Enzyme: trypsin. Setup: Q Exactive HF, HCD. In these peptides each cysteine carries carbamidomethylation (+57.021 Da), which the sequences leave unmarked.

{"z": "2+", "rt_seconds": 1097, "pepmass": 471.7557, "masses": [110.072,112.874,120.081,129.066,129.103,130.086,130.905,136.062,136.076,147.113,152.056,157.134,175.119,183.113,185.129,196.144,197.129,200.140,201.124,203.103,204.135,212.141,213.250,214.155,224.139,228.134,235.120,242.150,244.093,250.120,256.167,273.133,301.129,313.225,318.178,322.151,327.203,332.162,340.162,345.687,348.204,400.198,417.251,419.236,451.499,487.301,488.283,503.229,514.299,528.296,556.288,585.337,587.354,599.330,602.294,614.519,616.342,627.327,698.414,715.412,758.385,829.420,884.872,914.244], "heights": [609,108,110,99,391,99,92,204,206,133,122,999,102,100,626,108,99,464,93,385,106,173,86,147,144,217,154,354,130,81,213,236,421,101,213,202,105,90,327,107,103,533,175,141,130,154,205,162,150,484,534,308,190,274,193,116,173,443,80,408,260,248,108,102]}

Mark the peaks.
203.103  y2
340.162  y3
503.229  y4
602.294  y5
758.385  y7
829.420  y8
185.129  b2
242.150  b3
419.236  b8++
322.151  y3-H2O
224.139  b3-H2O
585.337  b6-H2O
157.134  a2
214.155  a3
228.134  int(AGV)
256.167  int(GVV)
327.203  int(AGVV)
400.198  int(VYH)
110.072  imm(H)
136.076  imm(Y)

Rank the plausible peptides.
1) IAGVVYHPS, probability 0.99